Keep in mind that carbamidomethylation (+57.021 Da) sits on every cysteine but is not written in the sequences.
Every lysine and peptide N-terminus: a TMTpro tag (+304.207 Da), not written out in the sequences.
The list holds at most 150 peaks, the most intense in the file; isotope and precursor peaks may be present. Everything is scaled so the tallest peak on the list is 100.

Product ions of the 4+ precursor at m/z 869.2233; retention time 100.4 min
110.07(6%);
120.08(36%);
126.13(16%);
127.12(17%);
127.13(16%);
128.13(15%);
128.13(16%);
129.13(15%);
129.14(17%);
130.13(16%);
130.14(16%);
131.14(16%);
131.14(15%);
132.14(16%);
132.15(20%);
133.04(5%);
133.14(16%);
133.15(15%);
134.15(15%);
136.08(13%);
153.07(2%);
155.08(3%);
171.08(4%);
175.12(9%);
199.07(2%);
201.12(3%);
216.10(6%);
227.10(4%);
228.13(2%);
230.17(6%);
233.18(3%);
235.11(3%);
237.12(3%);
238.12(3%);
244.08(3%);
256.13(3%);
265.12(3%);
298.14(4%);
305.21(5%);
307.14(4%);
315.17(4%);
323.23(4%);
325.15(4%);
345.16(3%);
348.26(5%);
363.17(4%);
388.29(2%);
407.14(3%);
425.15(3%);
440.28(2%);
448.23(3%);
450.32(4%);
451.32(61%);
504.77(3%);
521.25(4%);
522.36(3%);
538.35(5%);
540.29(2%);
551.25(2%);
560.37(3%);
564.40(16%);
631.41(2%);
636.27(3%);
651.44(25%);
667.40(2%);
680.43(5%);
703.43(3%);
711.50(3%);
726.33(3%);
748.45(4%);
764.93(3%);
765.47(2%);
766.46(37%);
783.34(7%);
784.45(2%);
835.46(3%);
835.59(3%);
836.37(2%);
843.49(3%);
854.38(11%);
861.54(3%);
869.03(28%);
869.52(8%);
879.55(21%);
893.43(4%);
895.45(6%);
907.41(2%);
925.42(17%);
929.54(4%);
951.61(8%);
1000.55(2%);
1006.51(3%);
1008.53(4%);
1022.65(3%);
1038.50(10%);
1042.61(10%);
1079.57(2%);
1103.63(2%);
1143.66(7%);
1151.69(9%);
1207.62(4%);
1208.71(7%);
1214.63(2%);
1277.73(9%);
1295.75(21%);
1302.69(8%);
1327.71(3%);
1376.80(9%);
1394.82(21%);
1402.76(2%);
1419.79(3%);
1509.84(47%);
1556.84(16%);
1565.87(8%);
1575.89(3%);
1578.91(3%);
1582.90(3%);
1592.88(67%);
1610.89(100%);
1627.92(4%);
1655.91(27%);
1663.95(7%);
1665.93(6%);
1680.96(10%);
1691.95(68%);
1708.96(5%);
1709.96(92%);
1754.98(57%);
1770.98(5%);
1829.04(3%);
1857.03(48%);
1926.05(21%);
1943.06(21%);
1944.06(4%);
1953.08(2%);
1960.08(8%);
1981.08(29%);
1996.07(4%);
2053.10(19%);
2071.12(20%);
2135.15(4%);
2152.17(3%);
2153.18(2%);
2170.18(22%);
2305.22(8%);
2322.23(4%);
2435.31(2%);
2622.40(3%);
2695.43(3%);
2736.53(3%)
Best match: KVN(deam)AEGSVDTVFSQVCTYLDSLK
Confidence: high
Modifications: deamidation on N3
Chemical formula: C135[13C]21H252N30[15N]6O49S
Precursor mass error: +1.7 ppm
Measured neutral mass: 3472.864 Da
Assignments:
mz,ion
120.08,F immonium
126.13,reporter
127.12,reporter
127.13,reporter
128.13,reporter
128.13,reporter
129.13,reporter
129.14,reporter
130.13,reporter
130.14,reporter
131.14,reporter
131.14,reporter
132.14,reporter
132.15,reporter
133.04,C(cam) immonium
133.14,reporter
133.15,reporter
134.15,reporter
136.08,Y immonium
201.12,internal-TV
216.10,internal-SQ
228.13,internal-QV
235.11,internal-FS
237.12,internal-TY-CO
265.12,internal-TY
305.21,tag ion
315.17,internal-SQV
345.16,internal-FSQ-H2O
363.17,internal-FSQ
407.14,internal-CTY-H2O
425.15,internal-CTY
451.32,y(1)
564.40,y(2)
651.44,y(3)
748.45,y(4)-H2O
766.46,y(4)
861.54,y(5)-H2O
879.55,y(5)
951.61,b(3)
1022.65,b(4)
1042.61,y(6)
1143.66,y(7)
1151.69,b(5)
1208.71,b(6)
1277.73,b(7)-H2O
1295.75,b(7)
1376.80,b(8)-H2O
1394.82,b(8)
1402.76,y(9)
1509.84,b(9)
1582.90,a(10)
1592.88,b(10)-H2O
1610.89,b(10)
1691.95,b(11)-H2O
1709.96,b(11)
1829.04,a(12)
1857.03,b(12)
1926.05,b(13)-H2O

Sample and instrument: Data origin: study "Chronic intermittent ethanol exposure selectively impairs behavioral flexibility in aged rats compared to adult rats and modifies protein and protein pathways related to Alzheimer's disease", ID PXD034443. Sample source (organism): Rattus norvegicus. The digestion used trypsin. Which instrument? Q Exactive HF.